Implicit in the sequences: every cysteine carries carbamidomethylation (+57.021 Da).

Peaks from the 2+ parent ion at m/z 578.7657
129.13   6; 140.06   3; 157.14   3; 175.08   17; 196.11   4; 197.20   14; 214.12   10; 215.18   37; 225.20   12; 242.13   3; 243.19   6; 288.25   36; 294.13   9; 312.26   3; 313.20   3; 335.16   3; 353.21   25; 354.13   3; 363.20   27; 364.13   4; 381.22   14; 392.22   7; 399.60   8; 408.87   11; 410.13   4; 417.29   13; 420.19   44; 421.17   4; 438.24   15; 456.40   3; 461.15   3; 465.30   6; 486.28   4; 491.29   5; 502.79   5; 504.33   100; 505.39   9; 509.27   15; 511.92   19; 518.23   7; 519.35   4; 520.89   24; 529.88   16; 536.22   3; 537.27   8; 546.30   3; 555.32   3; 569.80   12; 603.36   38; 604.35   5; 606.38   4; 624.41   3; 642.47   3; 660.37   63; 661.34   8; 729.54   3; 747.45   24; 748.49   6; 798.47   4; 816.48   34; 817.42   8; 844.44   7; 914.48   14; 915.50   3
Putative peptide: IES(+79.97)SREDLK
Confidence: tentative
Not ruled out: RCWYRCR, doubtful
Fragment annotation for the first candidate:
- y4, 504.33
- y5, 660.37
- a2, 215.18
- y7-H3PO4, 816.48
- y6, 747.45
- prec-H3PO4^2, 529.88
- y7, 914.48
- b2-H2O, 225.20
- prec-H2O^2, 569.80
- y7-H3PO4^2, 408.87
- y4 isotope, 505.39
- y7-H3PO4 isotope, 817.42
- y5 isotope, 661.34
- b3-H2O, 392.22
- y1-H2O, 129.13
- y6 isotope, 748.49
- b3, 410.13
- y4-H2O, 486.28
- b5-H3PO4, 555.32
- b3-H3PO4, 312.26
- y5-H2O, 642.47
- y6-H2O, 729.54
- y7 isotope, 915.50

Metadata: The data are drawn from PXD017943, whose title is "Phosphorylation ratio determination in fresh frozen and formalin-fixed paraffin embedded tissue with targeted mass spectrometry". The biological source of the sample is Homo sapiens. The instrument was Orbitrap Fusion Lumos. Fragments were measured at unit resolution, so match them within 0.5 m/z.